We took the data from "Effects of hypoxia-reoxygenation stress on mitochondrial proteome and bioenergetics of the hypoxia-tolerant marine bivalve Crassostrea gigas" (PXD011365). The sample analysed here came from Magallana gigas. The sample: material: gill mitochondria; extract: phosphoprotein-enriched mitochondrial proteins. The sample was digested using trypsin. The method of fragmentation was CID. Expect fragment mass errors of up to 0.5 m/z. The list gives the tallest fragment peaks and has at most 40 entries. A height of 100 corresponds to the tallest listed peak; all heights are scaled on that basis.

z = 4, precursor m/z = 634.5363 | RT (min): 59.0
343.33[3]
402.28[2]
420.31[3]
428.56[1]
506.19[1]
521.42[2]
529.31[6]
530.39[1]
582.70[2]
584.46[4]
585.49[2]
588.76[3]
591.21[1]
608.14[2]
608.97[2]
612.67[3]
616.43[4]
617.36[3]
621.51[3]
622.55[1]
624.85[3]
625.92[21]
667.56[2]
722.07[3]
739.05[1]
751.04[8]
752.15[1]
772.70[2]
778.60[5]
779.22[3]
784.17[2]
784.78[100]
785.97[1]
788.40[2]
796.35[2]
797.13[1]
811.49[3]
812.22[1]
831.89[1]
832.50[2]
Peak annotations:
m/z 751.04: y20+++
m/z 784.78: y21+++ +T
Peptide: AITSYEHAADYYKGEESNSSANK (probable)
Molecular formula: C108H159N29O42; Theoretical neutral mass: 2534.1197 Da; Intensity explained: 51%; Bonds covered: 2 of 22; Measured neutral mass: 2534.116 Da; Order not shown by the fragments: A1-I2, S4-K23